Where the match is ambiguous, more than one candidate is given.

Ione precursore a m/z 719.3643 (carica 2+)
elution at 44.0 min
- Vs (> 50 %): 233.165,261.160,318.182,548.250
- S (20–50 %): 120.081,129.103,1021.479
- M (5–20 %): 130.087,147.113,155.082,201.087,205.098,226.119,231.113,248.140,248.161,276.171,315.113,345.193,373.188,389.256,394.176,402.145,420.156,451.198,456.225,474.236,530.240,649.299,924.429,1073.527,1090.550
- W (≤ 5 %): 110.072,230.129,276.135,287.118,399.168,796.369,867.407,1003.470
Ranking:
  LFGVPGAFTPGC[Carbamidomethyl]SK | secure
Monoisotopic mass: 1436.7122 Da
Mass error: +1.3 ppm
Intensity explained: 85%
Cleavages seen: 11 of 13
Protein: Peroxiredoxin-5, mitochondrial (PRDX5, P30044)
Stretches of unproven order: L1-F2, C12-S13
Peaks accounted for: y5 = 548.250, b3 = 318.182, b2 = 261.160, a2 = 233.165, imm(F) = 120.081, y10 = 1021.479, y1-H2O = 129.103, y6 = 649.299, internal-PGA = 226.119, y1 = 147.113, internal-PG = 155.082, internal-PGC[Carbamidomethyl] = 315.113, y1-NH3 = 130.087, y9 = 924.429, y4 = 451.198, y3 = 394.176, y5-H2O = 530.240, internal-FG = 205.098, internal-PGC[Carbamidomethyl]S = 402.145, internal-PGAF = 373.188, internal-PGAFT = 474.236, y7 = 796.369, y8 = 867.407, internal-GAF = 276.135, y10-H2O = 1003.470

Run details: organism=Homo sapiens. Conditions of this sample: clinical group: histologically normal; time: adult; material: monocytes; extract: basic reversed-phase peptide fractionation; method: basic reversed-phase fractionation, LTQ Orbitrap Velos; fraction: 03. The peptide ions were fragmented by HCD.